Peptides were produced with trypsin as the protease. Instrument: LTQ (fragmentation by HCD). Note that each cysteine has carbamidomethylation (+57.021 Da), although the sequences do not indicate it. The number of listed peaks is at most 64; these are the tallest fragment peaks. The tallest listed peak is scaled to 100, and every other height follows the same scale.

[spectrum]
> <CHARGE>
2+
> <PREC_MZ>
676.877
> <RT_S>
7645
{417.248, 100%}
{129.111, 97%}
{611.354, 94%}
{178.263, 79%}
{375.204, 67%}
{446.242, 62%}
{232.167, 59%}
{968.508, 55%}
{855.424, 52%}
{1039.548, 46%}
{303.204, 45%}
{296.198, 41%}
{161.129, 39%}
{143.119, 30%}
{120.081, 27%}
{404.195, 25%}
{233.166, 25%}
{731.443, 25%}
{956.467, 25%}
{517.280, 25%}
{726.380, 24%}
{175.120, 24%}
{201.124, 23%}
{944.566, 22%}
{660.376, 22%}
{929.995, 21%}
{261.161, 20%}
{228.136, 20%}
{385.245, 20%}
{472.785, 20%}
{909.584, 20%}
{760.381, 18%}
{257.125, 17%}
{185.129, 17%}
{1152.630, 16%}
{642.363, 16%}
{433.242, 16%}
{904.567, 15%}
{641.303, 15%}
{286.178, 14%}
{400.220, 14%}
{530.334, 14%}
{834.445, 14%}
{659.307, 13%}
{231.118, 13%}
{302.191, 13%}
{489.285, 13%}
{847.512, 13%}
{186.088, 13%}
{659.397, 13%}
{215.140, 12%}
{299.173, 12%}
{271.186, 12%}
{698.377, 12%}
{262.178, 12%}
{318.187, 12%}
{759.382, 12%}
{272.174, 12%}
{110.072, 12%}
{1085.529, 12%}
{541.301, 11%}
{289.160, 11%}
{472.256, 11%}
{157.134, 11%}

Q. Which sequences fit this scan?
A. VTLAIEDPELPR 99%

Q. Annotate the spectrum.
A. 611.35 y5, 968.51 b9, 855.42 y7, 1039.55 y9, 296.20 b3-18, 726.38 y6, 175.12 y1, 201.12 b2, 385.25 b4, 1152.63 y10, 286.18 internal TLA, 272.17 y2

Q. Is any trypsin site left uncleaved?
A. None were missed.

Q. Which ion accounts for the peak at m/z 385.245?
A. m/z 385.245 is assigned as b4, that is, the first 4 residues (VTLA), charge 1+.

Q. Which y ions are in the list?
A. y1, y2, y5, y6, y7, y9 and y10.

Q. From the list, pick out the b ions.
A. b2, b4 and b9.